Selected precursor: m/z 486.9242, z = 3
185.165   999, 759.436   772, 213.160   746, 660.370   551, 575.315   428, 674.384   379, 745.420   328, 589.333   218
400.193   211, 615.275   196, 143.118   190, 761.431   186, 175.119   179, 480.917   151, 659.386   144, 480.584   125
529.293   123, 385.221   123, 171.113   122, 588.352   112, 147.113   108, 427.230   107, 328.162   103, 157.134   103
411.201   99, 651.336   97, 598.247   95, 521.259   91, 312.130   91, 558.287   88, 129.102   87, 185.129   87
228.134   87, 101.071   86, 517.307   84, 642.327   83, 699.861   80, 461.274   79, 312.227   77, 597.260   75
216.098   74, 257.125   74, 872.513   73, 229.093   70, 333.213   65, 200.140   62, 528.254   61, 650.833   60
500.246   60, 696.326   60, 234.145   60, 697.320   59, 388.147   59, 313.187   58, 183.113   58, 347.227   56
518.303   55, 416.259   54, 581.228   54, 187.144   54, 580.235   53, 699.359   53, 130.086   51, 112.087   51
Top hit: LNTNGDVAVNNTVK (prob. 0.99)
Modified residues: none
Calculated monoisotopic mass: 1457.7474 Da
Precursor error: +2.3 ppm
Cleavages seen: 9 of 13
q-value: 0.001
From protein: Gram-negative porin family protein (C7S16_4440, A0AAW9CL64)
Position in protein: 149-162
Taxon: Burkholderia thailandensis
Order not fixed by the main ion series: L1-N2, T3-G5, T12-V13
Annotation: 147.113 y1 | 347.227 y3 | 461.274 y4 | 575.315 y5 | 674.384 y6 | 745.420 y7 | 228.134 b2 | 500.246 b5 | 615.275 b6 | 129.102 y1-H2O | 130.086 y1-NH3 | 558.287 y5-NH3 | 597.260 b6-H2O | 598.247 b6-NH3 | 696.326 b7-H2O | 697.320 b7-NH3 | 200.140 a2 | 480.917 parent-H2O 3+ | 328.162 int VNN | 388.147 int TNGD

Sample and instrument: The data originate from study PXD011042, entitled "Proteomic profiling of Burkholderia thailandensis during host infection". Species listed for the study: Homo sapiens and Burkholderia thailandensis. The study applies BONCAT labelling (azidonorleucine incorporated through an engineered methionyl-tRNA synthetase, then biotin click chemistry and streptavidin enrichment) to Burkholderia thailandensis. It profiles the bacterial proteome during infection of A549 human lung epithelial cells and compares it with bacterial monoculture in LB. Input lysates and enriched eluates were analysed, with three biological replicates per condition for the quantitative comparison. Conditions of this sample: extract: total lysate (input); fraction: gel band 9. Protein cleavage by trypsin. Instrument = Q Exactive.